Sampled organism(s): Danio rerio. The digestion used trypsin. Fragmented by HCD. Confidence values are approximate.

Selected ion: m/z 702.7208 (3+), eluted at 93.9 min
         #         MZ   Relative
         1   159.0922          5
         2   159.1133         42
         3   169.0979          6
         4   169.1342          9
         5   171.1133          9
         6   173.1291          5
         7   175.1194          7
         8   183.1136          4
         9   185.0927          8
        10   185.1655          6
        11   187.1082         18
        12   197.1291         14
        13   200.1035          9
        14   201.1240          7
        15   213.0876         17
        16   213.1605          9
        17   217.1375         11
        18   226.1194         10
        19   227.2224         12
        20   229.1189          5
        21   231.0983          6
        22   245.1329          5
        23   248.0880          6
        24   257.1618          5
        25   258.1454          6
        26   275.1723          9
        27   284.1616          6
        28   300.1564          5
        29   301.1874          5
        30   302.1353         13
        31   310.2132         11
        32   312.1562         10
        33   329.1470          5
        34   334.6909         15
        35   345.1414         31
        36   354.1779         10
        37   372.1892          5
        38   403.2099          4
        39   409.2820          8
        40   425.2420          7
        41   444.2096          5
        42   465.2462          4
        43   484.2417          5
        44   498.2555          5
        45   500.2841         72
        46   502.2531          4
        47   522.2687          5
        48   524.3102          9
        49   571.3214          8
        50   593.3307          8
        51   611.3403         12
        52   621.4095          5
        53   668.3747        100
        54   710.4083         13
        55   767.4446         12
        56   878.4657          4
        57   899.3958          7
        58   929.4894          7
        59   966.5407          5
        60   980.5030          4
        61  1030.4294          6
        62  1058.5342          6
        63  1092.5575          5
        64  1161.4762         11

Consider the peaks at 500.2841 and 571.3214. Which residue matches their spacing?
Gap 71.0373: alanine (A), residue mass 71.0371.

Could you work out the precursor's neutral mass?
2105.141 Da [(m/z − 1.00728) × 3].

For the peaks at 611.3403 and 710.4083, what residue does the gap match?
Spacing 99.0680 -> valine (V), residue mass 99.0684.

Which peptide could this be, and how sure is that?
SVDPVLVSLTEAQVPAPQQK (very strong, 99%)

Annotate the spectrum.
y6 668.37, y4 500.28, a2 159.11, b2 187.11, DP internal 213.09, y6++ 334.69, PV internal 197.13, b3 302.14, b7 710.41, b6 611.34, y7 767.44, PVL internal 310.21, PQ internal 226.12, VDP internal 312.16, PQQ internal 354.18, y2 275.17, VL internal 213.16, AQ internal 200.10, PV-CO internal 169.13, y5 571.32, b6-H2O 593.33, DP-CO internal 185.09, PVLV internal 409.28, DPVL internal 425.24, SL internal 201.12, VL-CO internal 185.17, b2-H2O 169.10, y2-NH3 258.15, TE internal 231.10, y9 966.54, SL-CO internal 173.13, PAPQQ internal 522.27, b5 498.26, y2-H2O 257.16, EAQ internal 329.15, SL-H2O internal 183.11

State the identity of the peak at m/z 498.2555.
m/z 498.2555 is identified as b5, representing the first 5 residues (SVDPV), charge 1+.

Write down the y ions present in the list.
y2, y4, y5, y6, y7 and y9.

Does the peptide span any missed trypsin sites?
None present.

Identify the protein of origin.
Eukaryotic translation initiation factor 4E transporter isoform X1 (eif4enif1, A0AC58JRD3), residues 507 to 526.